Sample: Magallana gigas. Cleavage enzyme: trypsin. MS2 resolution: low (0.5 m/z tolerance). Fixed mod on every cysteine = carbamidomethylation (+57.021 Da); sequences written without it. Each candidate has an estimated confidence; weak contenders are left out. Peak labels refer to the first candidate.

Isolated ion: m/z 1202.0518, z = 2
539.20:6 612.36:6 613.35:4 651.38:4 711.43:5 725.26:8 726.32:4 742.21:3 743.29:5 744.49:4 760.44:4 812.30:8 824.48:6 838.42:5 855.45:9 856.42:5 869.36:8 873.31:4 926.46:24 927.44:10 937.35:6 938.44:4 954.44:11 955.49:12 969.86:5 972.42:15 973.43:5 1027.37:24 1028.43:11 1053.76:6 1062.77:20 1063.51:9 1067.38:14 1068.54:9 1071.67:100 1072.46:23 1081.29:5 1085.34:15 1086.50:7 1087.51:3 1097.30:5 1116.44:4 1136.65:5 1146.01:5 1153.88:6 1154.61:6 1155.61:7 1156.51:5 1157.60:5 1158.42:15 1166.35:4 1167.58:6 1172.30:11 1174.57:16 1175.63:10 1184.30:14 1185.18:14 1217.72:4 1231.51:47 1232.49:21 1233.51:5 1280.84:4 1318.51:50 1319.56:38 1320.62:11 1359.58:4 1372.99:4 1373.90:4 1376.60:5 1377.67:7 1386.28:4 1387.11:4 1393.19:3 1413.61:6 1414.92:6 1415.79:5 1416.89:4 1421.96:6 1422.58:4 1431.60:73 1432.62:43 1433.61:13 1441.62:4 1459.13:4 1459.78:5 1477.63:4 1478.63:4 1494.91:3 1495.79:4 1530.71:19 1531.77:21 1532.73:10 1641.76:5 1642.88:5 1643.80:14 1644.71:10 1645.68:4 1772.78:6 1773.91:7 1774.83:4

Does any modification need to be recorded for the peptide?
No modification to report.

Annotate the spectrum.
- 539.20: y4
- 725.26: y5 +W
- 812.30: y6 +S
- 869.36: y7 +G
- 926.46: y8 +G
- 1027.37: y9 +T
- 1174.57: y10 +F
- 1231.51: y11 +G
- 1318.51: y12 +S
- 1431.60: y13 +L
- 1530.71: y14 +V
- 1643.80: y15 +L
- 1772.78: y16 +E
- 1071.67: y20++
- 873.31: b8
- 972.42: b9 +V
- 1376.60: b13
- 1477.63: b14 +T
- 1413.61: y13-H2O
- 742.21: b7-H2O
- 743.29: b7-NH3
- 855.45: b8-H2O
- 954.44: b9-H2O
- 955.49: b9-NH3
- 1067.38: b10-H2O
- 1154.61: b11-H2O
- 1155.61: b11-NH3
- 1359.58: b13-NH3
- 726.32: y5 13C
- 927.44: y8 13C
- 973.43: b9 13C
- 1028.43: y9 13C
- 1175.63: y10 13C
- 1232.49: y11 13C
- 1319.56: y12 13C
- 1432.62: y13 13C
- 1478.63: b14 13C
- 1531.77: y14 13C
- 1644.71: y15 13C
- 1773.91: y16 13C

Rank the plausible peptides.
TCPSNAELVLSGFTGGSWYNDK
Match confidence: 99%
Other possibilities: nothing close

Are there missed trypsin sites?
Zero.